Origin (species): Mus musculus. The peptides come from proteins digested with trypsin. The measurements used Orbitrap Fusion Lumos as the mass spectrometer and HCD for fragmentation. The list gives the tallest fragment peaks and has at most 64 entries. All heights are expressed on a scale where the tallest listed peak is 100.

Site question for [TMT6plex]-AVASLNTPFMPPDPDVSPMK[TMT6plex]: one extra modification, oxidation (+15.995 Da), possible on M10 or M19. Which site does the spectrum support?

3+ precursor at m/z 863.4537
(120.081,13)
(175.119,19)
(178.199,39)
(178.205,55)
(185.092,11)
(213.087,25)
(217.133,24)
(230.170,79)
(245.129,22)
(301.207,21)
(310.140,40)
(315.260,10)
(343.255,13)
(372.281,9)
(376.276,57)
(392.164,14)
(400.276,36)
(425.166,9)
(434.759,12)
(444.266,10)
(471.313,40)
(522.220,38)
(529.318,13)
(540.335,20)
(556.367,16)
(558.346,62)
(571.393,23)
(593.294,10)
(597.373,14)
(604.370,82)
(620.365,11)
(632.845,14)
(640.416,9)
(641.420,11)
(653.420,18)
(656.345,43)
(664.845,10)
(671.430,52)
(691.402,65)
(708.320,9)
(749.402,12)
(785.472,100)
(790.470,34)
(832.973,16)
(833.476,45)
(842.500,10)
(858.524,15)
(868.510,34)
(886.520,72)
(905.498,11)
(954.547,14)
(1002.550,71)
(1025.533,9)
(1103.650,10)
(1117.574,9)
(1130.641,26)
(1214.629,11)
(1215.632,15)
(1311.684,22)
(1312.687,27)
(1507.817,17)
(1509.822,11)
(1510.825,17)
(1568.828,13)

The position is M10, as in [TMT6plex]-AVASLNTPFM[Oxidation]PPDPDVSPMK[TMT6plex]. y3 at 604.370, y4 at 691.402 and y7 at 1002.550: consistent with M10, not with M19.

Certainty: 99%
Fragment assignments:
ion	m/z
F immonium	120.081
SP internal	185.092
PD internal	213.087
PF-CO internal	217.133
cleaved tag	230.170
PF internal	245.129
b1	301.207
PPD internal	310.140
a2	372.281
y1	376.276
PFM[Oxidation] internal	392.164
b2	400.276
PDPD internal	425.166
b3	471.313
PPDPD internal	522.220
b4-H2O	540.335
b4	558.346
y3	604.370
b5-H2O	653.420
y10^2	656.345
b5	671.430
y4	691.402
b6	785.472
y5	790.470
a7	858.524
b7-H2O	868.510
b7	886.520
y6	905.498
y7	1002.550
y8	1117.574
b9	1130.641
y9	1214.629
y9 13C	1215.632
y10	1311.684
y10 13C	1312.687